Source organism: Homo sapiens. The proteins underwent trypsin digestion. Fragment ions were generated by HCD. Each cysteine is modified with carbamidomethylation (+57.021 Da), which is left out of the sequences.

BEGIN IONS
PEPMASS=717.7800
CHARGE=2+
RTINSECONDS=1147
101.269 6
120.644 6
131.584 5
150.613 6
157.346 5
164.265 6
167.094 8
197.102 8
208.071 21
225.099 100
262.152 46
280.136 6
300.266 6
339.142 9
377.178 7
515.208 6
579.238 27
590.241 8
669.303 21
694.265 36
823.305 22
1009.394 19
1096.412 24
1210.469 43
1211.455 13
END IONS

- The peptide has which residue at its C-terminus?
  Arginine, symbol R.

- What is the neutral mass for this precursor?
  1433.545 Da, which is the difference m/z − 1.00728 multiplied by 2.

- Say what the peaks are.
  262.152: y2 +SR, 377.178: y3 +D, 579.238: y5 +SD, 694.265: y6 +N[Deamidated], 823.305: y7 +E, 1009.394: y8 +W, 1096.412: y9 +S, 1210.469: y10 +N, 225.099: b2 +SH, 339.142: b3 +N, 197.102: a2

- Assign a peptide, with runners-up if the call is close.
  {"SHNSWEN[Deamidated]SDDSR": "99%"}

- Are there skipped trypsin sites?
  Zero.

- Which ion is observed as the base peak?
  The ion b2 accounts for m/z 225.099: the first 2 residues (SH), charge 1+.

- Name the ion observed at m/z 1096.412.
  The annotation at m/z 1096.412 is y9, which stands for the last 9 residues (SWENSDDSR), charge 1+.